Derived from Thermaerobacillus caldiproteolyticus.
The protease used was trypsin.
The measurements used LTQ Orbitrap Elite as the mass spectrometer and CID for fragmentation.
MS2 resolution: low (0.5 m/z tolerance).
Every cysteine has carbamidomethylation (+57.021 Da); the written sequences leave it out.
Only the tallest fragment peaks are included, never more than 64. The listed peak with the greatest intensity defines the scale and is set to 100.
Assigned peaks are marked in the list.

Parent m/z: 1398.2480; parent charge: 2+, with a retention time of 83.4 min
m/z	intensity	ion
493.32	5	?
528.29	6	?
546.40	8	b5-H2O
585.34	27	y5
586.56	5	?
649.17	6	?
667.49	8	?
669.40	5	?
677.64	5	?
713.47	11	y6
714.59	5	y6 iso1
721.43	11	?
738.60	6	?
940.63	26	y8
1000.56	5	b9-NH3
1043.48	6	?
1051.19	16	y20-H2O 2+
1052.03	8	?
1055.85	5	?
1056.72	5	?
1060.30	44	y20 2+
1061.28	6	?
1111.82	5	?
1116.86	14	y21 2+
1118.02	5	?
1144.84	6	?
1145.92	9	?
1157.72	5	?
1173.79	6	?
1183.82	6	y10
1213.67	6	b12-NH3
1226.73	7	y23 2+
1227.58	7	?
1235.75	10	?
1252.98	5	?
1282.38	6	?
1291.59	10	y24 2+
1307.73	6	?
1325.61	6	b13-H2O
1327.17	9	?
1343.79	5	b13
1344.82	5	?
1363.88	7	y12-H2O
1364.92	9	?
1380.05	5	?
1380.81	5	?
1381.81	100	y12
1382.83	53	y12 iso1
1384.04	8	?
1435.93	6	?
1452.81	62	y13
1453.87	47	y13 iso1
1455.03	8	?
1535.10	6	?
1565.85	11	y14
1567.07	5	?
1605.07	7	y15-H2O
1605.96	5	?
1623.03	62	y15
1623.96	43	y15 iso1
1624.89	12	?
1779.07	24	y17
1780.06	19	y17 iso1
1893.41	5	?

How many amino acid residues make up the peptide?
The peptide has 26 residues.

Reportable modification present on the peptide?
The answer is no.

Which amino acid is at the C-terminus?
Lysine (K)

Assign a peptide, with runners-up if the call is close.
TIEYGLPENGVGIAPTQDNIKPEVLK
Confidence in the match: 99%
Other possibilities: none found

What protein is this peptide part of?
Basic membrane protein A (HNR31_003371, A0A7V9Z9M9), residues 305 to 330.